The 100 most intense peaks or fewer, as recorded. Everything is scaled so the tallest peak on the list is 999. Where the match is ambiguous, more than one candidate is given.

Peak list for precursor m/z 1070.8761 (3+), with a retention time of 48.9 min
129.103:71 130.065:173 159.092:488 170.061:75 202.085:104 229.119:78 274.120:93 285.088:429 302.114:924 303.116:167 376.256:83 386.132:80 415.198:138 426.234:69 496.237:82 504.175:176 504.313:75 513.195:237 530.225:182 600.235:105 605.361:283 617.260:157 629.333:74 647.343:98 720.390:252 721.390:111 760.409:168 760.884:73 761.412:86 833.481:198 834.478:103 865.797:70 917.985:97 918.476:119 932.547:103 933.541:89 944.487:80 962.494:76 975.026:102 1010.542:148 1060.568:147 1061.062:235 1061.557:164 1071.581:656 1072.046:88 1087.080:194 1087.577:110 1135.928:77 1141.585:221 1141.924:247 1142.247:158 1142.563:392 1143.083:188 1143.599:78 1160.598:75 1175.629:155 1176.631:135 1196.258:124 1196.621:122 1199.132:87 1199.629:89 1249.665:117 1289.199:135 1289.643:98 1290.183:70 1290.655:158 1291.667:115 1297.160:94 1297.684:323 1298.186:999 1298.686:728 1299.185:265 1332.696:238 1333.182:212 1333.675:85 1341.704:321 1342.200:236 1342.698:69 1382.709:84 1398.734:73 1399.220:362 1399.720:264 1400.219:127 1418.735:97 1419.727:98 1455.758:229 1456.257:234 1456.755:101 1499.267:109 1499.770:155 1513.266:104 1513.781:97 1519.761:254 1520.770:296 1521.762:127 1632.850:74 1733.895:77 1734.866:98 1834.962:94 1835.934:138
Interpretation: WDIDSPTLYTAITTITQDNEVIDTQKTK - confident
Calculated mass: 3209.5980 Da; Error: +2.6 ppm; Share of listed intensity explained: 37%; Bonds covered: 18 of 27; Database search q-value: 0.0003; Neutral mass: 3209.606 Da; Order not shown by the fragments: W1-D2, P6-Y9, T10-I12, N19-E20, K26-K28
Fragment matches: y1-H2O 129.103, immonium W 159.092, a2 274.120, b2 302.114, b2 iso1 303.116, y3 376.256, b3 415.198, y4 504.313, b4 530.225, y5 605.361, b5 617.260, int. PTLYTA 647.343, y6 720.390, y6 iso1 721.390, y7 833.481, y7 iso1 834.478, y16++ 917.985, y8 932.547, y19++ 1060.568, y19++ iso1 1061.062, y19++ iso2 1061.557, y10 1175.629, y10 iso1 1176.631, y11 1290.655, y11 iso1 1291.667, y23++ 1297.684, y24-NH3++ 1332.696, y25++ 1398.734, y12 1418.735, y12 iso1 1419.727, y13 1519.761, y13 iso1 1520.770, y13 iso2 1521.762, y14 1632.850, y15 1733.895, y16 1834.962

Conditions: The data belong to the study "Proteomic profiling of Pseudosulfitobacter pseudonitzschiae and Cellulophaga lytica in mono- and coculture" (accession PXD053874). The study covers Cellulophaga lytica and Pseudosulfitobacter pseudonitzschiae. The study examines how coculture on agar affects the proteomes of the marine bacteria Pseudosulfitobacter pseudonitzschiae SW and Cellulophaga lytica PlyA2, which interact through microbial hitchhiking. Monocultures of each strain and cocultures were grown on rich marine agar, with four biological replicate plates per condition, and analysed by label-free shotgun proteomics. Sample conditions: material: cells from agar colonies; medium: RMAR agar (1.2% agar). The proteins had been digested by trypsin. Instrument: Orbitrap Exploris 480, HCD.